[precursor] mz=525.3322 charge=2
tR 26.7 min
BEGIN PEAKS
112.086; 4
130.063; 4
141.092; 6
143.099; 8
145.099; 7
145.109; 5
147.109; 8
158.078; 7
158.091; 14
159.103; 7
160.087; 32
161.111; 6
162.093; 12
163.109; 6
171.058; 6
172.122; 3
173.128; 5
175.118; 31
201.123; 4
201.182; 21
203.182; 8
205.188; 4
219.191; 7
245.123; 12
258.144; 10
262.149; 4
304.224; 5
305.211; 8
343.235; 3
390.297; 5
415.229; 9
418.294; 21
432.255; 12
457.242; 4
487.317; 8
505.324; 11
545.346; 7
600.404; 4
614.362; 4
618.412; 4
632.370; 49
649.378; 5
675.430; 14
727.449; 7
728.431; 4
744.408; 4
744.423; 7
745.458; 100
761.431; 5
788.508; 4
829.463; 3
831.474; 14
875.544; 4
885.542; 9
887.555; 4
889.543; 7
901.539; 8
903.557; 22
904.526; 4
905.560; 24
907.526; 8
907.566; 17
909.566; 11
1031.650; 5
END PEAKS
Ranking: {"(itraq8)-LSLGLSR": "99%"}
Monoisotopic mass: 1048.6547 Da
Explained intensity: 34%
Bonds covered: 6 of 6
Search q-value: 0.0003
Species: Mus musculus
Observed mass: 1048.650 Da
Marked peaks: 175.12: y1, 262.15: y2, 432.26: y4, 632.37: y6, 418.29: b1, 505.32: b2, 618.41: b3, 675.43: b4, 788.51: b5, 875.54: b6, 158.09: y1-NH3, 245.12: y2-NH3, 415.23: y4-NH3, 614.36: y6-H2O, 487.32: b2-H2O, 600.40: b3-H2O, 390.30: a1, 258.14: internal SLG, 112.09: imm(R-NH3), 305.21: whole tag

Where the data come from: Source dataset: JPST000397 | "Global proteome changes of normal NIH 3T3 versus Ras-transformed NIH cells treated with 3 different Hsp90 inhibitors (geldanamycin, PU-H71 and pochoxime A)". The sample material stems from Mus musculus. Conditions of this sample: material: cultured fibroblast cells; time: 24 h treatment; medium: DMEM with 10% fetal bovine serum; mixed in run: normal NIH-3T3 and Ras-transformed NIH-3T3 cells treated with vehicle (DMSO), geldanamycin, PU-H71 or pochoxime A. Enzymatic digestion was performed using trypsin. Measured on TripleTOF 5600.